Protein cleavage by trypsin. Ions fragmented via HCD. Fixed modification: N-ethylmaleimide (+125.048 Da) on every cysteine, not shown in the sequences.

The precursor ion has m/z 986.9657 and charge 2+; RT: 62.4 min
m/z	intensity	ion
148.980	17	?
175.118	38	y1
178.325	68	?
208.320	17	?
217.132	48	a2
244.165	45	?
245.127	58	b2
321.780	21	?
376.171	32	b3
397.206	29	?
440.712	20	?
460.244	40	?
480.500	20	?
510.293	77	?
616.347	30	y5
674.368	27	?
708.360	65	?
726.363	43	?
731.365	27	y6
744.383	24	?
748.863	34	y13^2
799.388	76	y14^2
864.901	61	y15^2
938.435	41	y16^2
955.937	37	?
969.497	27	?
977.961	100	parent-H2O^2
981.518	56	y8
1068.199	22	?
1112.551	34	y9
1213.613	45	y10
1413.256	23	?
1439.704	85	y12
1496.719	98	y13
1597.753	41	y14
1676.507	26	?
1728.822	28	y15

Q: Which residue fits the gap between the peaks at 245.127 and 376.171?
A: The observed gap, 131.044, agrees with the residue mass of methionine (M), 131.040.

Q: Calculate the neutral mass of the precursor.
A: 1971.917 Da, where the mass equals 2 times (m/z − 1.00728).

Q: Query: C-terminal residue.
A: Arginine, R.

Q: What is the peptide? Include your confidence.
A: PFMTGPETMHLDENVVR
Probability: 99%

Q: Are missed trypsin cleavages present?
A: No missed cleavages.

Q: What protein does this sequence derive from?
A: BY PROTMAP: gi|342319412|gb|EGU11361.1| Glycosyltransferase family 69 protein [Rhodotorula glutinis ATCC 204091] (FGENESH: predicted gene_8.444, A0A0K3CIE2, Rhodotorula toruloides), residues 634 to 650; it is shared, with other genes numbering 3.